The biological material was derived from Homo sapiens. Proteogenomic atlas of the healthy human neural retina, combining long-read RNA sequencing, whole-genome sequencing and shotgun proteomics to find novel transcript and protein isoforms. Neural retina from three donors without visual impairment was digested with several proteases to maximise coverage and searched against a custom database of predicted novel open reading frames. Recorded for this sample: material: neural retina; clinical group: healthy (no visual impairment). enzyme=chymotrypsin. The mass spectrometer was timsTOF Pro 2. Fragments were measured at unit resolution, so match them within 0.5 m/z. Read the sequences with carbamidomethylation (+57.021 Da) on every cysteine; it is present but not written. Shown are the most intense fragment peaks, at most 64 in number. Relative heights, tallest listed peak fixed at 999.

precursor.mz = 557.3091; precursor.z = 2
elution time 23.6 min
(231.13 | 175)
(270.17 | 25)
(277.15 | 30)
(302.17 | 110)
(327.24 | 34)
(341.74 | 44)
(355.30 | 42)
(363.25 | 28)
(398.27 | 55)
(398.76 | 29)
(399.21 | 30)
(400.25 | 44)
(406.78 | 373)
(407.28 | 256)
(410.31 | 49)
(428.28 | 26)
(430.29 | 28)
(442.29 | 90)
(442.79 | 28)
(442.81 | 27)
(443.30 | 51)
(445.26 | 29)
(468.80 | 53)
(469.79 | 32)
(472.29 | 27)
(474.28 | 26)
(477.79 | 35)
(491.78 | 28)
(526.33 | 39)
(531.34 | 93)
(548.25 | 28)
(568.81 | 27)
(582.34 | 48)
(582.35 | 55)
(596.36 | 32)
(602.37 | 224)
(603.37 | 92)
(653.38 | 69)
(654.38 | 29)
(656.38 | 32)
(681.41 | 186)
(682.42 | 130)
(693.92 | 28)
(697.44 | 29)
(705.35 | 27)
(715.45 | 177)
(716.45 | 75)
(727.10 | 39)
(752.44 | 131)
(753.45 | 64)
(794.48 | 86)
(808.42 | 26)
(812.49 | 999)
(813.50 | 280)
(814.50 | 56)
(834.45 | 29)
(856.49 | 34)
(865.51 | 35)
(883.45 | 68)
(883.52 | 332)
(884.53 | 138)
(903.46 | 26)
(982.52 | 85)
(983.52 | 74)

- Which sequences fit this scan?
  TEAPLAKDGVL (0.99)

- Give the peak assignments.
  812.49 y8
406.78 y8 2+
883.52 y9
813.50 y8 13C
602.37 y6
715.45 y7
231.13 b2 or y2
884.53 y9 13C
302.17 b3
531.34 y5
603.37 y6 13C
442.29 y9 2+ or b9 2+
794.48 y8-H2O
982.52 b10
716.45 y7 13C
399.21 b4
697.44 y7-H2O
808.42 b8-H2O
270.17 y3-H2O

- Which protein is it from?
  Microtubule-associated protein 4 (MAP4, P27816), residues 554 to 564.

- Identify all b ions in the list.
  b3, b4 and b10.

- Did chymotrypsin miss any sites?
  The missed-cleavage count is 1, with no cut after L5.